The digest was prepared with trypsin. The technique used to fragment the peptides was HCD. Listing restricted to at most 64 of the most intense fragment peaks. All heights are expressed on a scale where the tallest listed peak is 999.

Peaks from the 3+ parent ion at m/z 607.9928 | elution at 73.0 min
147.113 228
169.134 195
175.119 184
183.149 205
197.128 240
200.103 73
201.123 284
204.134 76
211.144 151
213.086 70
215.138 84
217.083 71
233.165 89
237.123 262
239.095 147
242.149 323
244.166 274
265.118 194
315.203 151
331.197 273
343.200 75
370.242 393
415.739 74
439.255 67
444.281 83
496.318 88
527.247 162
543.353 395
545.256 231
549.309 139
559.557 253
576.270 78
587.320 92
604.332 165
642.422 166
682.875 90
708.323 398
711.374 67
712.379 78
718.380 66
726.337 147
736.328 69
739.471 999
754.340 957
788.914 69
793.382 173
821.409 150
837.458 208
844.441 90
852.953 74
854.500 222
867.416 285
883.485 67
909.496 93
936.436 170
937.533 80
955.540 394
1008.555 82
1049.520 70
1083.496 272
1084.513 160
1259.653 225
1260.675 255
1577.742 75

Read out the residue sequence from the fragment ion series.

The precursor ion (m/z 607.9928, charge 3+) has a neutral mass of 1820.957 Da.

From the C-terminus, the y series, with water plus one proton (19.018) as its origin:
y1 147.113: +128.095 = K
y2 244.166: +97.053 = P
y3 331.197: +87.031 = S
y4 444.281: +113.084 = L/I
y5 543.353: +99.072 = V
y6 642.422: +99.069 = V
y7 739.471: +97.049 = P
y8 854.500: +115.029 = D
y9 955.540: +101.040 = T
Whole peptide (MH+) minus the last y ion: 866.42 = a stretch that the mass alone does not identify

With a proton (1.007) as the starting point, the b ladder from the N-terminus reads:
b 754.340: +753.333 = a stretch that the mass alone does not identify
b 867.416: +113.076 = L/I
b 1083.496: +216.080 = maybe D + T, or E + S; order not shown

Reading, N- to C-terminus: [753.333 Da]LTDPVVLSPK (unresolved stretches are given as masses). I and L are not distinguished.

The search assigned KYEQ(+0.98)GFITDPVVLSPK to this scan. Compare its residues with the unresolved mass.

Gap 753.333 -> KYEQ(+0.98)GF (753.333)
Its calculated mass is 1820.956 Da, and the precursor gives 1820.957.

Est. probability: 99%
Fragment matches:
  147.113 y1
  169.134 internal-PV-CO
  197.128 internal-PV
  201.123 internal-LS
  213.086 internal-DP
  215.138 internal-IT
  217.083 internal-TD
  244.166 y2
  331.197 y3
  370.242 y7^2
  444.281 y4
  543.353 y5
  642.422 y6
  736.328 b6-H2O
  739.471 y7
  754.340 b6
  837.458 y8-NH3
  854.500 y8
  867.416 b7
  937.533 y9-H2O
  955.540 y9
  1083.496 b9